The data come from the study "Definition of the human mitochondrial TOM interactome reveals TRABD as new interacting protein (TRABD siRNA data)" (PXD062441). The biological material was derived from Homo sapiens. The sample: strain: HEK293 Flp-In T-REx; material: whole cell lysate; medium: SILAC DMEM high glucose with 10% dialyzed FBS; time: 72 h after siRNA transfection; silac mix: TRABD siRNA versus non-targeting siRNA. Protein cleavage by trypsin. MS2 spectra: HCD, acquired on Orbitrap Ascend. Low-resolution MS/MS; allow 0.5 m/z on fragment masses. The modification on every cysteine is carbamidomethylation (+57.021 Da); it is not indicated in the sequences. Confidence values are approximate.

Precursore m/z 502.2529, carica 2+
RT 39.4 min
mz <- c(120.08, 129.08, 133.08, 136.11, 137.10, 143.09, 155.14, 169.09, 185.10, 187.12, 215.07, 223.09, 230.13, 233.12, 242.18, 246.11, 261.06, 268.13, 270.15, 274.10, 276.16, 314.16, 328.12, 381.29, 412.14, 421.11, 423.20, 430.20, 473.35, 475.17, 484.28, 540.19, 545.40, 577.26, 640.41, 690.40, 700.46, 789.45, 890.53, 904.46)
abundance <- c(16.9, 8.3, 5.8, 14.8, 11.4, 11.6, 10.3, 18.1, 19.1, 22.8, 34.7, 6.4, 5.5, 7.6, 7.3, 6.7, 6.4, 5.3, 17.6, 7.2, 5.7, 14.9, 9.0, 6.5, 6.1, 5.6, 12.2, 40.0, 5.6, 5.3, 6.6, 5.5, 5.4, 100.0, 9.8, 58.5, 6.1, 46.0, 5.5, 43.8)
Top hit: VDVIFCDK(+8), probability 99%
Mods: a heavy SILAC label on K8
Molecular formula: C38[13C]6H70N8[15N]2O14S
Bond coverage: 7 of 7
Source protein: Ubiquitin carboxyl-terminal hydrolase 7 (USP7, Q93009)
Protein positions: 794-801
Stretches of unproven order: none
Fragment ions:
120.08: F immonium
155.14: y1
187.12: a2
215.07: b2
270.15: y2
314.16: b3
412.14: y3-H2O
430.20: y3
577.26: y4
690.40: y5
789.45: y6
904.46: y7